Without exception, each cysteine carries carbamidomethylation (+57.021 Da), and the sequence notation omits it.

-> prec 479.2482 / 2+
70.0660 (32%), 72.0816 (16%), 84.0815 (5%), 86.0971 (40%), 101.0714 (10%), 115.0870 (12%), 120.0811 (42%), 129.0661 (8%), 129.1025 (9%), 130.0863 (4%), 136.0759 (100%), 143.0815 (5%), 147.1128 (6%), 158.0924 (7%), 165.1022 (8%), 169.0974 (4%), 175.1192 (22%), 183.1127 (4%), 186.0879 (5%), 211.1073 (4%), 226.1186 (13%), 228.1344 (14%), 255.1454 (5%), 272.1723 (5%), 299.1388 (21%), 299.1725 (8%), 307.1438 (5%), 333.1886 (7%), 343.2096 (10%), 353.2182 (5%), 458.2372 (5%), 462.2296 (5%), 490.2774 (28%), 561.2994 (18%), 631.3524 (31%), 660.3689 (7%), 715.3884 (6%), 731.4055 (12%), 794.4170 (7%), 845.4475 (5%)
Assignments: imm(P) 70.0660, a2 101.0714, imm(F) 120.0811, b2 129.0661, a3 158.0924, y1 175.1192, b3 186.0879, y4 490.2774, y6 715.3884
Peptide call: AGGGPQPAFR (firm, 99%)
Monoisotopic mass: 956.4828 Da | Precursor error: -1.0 ppm | Bond coverage: 5 of 9 | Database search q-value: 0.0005 | Taxon: Felis catus

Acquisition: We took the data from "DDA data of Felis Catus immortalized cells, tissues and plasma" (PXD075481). Organism: Felis catus. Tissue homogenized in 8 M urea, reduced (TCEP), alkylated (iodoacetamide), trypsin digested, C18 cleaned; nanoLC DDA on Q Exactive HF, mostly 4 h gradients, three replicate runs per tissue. Digest: trypsin. Fragmentation: HCD; instrument: Q Exactive HF.